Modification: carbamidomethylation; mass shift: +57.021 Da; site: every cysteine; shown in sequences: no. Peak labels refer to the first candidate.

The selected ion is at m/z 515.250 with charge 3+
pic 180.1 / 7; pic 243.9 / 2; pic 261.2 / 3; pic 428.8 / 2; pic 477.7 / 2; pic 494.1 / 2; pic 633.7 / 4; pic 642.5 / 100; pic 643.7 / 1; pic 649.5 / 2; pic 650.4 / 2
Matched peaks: y11²⁺ at 642.5 | b2 +LM[Oxidation] at 261.2
Assignment: LM[Oxidation]PSNQCHVTNVK - 0.90
Formula: C63H106N20O21S2; Calculated monoisotopic mass: 1542.7283 Da; Intensity explained: 82%; Bond coverage: 1 of 12; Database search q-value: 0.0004; Protein: Propanediol dehydratase large subunit (pduC, A0A1F2PG46); Residues: 136-148; Observed mass: 1542.728 Da

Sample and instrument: Organisms in this study: Acetobacterium wieringae and Anaerotignum neopropionicum DSM 3847. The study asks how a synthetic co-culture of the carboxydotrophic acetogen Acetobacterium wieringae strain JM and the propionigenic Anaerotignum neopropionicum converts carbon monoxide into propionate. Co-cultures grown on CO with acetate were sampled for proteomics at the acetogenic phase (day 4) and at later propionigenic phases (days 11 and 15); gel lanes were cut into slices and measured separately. Recorded for this sample: strain: Acetobacterium wieringae strain JM + Anaerotignum neopropionicum DSM 3847; material: cell pellet; treatment: carbon monoxide with 20 mM acetate; medium: basal medium with 1 mM formate, 0.1 g/L yeast extract, 20 mM acetate, CO/N2/CO2 (50:30:20) headspace; time: day 15; extract: SDS lysate, in-gel trypsin digest; fraction: gel slice 2. Peptides were generated by digestion with trypsin. Instrument and fragmentation method: LTQ Orbitrap, CID. The fragment scans are low resolution (about ±0.5 m/z).